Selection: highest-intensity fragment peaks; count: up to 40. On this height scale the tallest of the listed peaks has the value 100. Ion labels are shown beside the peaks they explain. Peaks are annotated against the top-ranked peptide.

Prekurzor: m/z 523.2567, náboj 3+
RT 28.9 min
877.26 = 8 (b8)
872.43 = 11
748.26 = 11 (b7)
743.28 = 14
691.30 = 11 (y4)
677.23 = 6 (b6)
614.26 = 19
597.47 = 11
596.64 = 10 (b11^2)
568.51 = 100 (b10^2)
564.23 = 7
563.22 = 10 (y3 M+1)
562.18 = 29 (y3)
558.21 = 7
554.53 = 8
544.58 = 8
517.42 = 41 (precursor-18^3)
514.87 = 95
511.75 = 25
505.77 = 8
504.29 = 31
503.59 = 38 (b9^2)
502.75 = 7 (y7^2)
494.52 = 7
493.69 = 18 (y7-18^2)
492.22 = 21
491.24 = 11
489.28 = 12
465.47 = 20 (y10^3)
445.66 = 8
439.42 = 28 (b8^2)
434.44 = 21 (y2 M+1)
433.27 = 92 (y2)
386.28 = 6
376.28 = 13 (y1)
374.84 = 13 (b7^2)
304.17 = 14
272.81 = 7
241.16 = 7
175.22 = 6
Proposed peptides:
* SSHDHLAEEEGK(tmt) (prob. 99%)
Elemental formula: C62[13C]4H103N18[15N]O25
Monoisotopic mass: 1566.7477 Da
Error: +0.4 ppm
Explained intensity: 58%
Cleavages seen: 8 of 11
Protein match: E3 ubiquitin-protein ligase HERC2 (PAPYR_6903, A0ABQ8UH86)
Residues: 72-83
Observed mass: 1566.748 Da

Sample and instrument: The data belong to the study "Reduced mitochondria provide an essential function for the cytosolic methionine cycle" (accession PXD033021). Species sampled: Paratrimastix pyriformis. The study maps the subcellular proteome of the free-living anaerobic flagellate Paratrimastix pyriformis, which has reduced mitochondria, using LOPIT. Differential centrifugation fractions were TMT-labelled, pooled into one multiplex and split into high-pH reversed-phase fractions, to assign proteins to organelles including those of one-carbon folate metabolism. Conditions of this sample: material: cells; tmt channels: differential centrifugation subcellular fractions (LOPIT). The protease used was trypsin. Spectra were acquired by CID fragmentation; the instrument was Orbitrap Fusion. Expect fragment mass errors of up to 0.5 m/z.